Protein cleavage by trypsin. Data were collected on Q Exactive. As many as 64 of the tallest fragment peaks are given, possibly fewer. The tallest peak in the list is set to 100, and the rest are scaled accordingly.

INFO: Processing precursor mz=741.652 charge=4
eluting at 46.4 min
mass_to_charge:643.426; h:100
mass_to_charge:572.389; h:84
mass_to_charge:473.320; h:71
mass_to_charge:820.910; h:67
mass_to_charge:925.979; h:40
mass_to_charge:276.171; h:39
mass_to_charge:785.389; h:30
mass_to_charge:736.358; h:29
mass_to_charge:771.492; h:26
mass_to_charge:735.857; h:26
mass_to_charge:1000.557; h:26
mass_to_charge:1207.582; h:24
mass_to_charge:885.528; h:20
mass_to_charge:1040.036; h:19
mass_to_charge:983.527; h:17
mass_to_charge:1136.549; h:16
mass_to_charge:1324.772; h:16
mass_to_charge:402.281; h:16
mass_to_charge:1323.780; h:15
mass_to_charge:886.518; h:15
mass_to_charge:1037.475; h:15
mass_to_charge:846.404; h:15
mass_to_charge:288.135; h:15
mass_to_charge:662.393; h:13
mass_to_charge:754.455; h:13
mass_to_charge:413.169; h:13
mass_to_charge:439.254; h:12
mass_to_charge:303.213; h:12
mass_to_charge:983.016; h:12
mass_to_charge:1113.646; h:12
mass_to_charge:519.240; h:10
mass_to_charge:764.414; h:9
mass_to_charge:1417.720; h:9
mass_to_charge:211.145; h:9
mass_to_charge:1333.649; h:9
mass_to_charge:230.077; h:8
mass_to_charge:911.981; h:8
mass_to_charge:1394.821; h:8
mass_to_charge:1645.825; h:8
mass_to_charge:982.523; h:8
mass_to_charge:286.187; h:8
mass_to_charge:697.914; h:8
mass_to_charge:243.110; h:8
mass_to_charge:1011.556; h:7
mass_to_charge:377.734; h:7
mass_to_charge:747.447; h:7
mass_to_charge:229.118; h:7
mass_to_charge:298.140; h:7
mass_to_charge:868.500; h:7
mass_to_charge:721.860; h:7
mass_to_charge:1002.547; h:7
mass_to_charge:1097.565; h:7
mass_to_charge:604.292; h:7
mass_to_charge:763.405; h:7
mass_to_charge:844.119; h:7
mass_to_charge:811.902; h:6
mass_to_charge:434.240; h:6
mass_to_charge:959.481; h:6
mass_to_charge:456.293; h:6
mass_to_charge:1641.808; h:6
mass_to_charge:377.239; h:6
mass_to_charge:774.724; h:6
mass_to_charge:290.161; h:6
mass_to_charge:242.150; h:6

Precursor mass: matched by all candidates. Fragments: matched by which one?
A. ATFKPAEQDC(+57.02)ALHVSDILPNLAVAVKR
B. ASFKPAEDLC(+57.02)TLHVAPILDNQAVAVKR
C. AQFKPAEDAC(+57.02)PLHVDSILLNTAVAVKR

It is B, ASFKPAEDLC(+57.02)TLHVAPILDNQAVAVKR.

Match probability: 0.99
Peak annotations: y2 (303.213), y3 (402.281), y4 (473.320), y5 (572.389), y6 (643.426), y7 (771.492), y8 (885.528), y9 (1000.557), y10 (1113.646), y12 (1323.780), y12^2 (662.393), y13 (1394.821), y13^2 (697.914), y14^2 (747.447), y23^3 (844.119), b4 (434.240), b8 (846.404), b9 (959.481), b12 (1333.649), b13^2 (735.857), b14^2 (785.389), b15^2 (820.910), b17^2 (925.979), b18^2 (982.523), b19^2 (1040.036), y2-NH3 (286.187), y4-NH3 (456.293), y7-NH3 (754.455), y7-NH3^2 (377.734), y8-NH3 (868.500), y9-NH3 (983.527), b3-H2O (288.135), b15-H2O^2 (811.902), PI internal (211.145), DL internal (229.118), DN internal (230.077), AVA internal (242.150), NQ internal (243.110), FK internal (276.171), PAE internal (298.140), PAED internal (413.169), PILD internal (439.254), b13^2 isotope (736.358), b18^2 isotope (983.016), y12 isotope (1324.772)